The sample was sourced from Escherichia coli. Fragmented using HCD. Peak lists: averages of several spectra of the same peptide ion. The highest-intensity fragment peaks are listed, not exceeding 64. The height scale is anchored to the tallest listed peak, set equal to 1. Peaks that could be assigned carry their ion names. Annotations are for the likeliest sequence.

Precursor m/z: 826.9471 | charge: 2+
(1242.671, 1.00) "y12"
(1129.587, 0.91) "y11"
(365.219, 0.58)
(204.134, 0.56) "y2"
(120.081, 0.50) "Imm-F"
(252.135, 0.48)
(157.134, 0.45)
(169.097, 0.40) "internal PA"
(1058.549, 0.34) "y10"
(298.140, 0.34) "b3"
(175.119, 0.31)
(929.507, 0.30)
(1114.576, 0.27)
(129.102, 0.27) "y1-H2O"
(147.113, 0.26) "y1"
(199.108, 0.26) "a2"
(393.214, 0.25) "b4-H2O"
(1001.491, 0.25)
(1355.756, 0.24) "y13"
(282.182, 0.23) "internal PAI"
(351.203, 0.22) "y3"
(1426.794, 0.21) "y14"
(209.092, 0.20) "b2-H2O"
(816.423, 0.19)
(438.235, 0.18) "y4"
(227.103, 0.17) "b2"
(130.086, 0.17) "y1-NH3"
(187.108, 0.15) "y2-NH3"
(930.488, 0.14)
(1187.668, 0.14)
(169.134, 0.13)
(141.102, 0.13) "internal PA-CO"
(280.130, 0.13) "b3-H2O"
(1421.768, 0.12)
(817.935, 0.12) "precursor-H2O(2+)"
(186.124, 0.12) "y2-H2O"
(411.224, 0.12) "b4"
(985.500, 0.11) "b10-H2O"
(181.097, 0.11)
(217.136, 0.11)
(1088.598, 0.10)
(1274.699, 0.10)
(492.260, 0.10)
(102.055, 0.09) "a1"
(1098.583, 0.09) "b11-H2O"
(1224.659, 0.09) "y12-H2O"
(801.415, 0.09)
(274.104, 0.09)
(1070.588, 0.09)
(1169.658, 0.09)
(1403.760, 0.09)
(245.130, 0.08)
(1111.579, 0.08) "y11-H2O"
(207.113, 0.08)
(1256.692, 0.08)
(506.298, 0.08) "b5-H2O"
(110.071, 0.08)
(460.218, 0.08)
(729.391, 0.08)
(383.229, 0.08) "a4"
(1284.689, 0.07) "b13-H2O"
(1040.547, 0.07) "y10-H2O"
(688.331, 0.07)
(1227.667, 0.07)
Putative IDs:
- EPAILAEISGIVSFGK, carrying a sodium ion in place of a proton (+21.982 Da) at an undetermined site - high, 99%
Source protein: DNA-directed RNA polymerase subunit beta' (rpoC, P0A8T7); Protein positions: 1152-1167; Organism: Escherichia coli